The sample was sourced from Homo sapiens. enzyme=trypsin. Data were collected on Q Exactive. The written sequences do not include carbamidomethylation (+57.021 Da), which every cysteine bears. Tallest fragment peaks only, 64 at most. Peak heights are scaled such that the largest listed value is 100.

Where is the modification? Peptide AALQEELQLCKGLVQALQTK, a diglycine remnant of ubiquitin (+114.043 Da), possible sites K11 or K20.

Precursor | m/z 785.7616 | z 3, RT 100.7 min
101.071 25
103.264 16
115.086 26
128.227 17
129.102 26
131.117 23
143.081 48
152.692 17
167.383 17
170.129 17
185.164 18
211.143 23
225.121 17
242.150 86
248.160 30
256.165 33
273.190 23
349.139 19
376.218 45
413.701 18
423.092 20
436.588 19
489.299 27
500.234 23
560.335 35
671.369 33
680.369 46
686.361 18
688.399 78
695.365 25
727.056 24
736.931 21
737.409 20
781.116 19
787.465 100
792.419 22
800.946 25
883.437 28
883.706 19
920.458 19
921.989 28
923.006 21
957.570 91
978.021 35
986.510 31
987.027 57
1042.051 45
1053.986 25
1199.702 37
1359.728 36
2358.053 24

The residue carrying it is K11: AALQEELQLCK(gg)GLVQALQTK. y6 at 688.399, y7 at 787.465 and y9 at 957.570 can be matched with the modification on K11, but not with it on K20.

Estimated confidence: 0.99
Annotation:
101.071 Q immonium
115.086 a2
129.102 y1-H2O
143.081 b2
242.150 LQ internal
248.160 y2
256.165 b3
376.218 y3
489.299 y4
500.234 LQEE internal
560.335 y5
671.369 y6-NH3
680.369 y11++
688.399 y6
787.465 y7
792.419 y13-NH3++
800.946 y13++
883.437 b8
957.570 y9
978.021 y16-NH3++
1042.051 y17-NH3++
1199.702 y10
1359.728 y11